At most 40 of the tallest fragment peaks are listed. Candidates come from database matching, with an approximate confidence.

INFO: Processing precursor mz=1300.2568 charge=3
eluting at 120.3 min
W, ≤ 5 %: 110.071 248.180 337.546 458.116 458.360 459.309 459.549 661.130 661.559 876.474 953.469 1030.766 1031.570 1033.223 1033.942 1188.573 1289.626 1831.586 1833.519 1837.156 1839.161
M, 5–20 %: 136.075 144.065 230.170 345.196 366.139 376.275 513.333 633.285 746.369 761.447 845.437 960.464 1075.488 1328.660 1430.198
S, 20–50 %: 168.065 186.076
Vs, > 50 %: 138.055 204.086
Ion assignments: nothing assigned
Top hit: unidentified
Precursor neutral mass: 3897.749 Da

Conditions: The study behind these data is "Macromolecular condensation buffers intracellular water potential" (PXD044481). Sample species: Mus musculus. Recorded for this sample: material: primary lung fibroblasts; tmt channels: control, hypoosmotic, hyperosmotic, low temperature, high temperature (duplicates) mixed in one run. The digestion used trypsin. Setup: Q Exactive, HCD.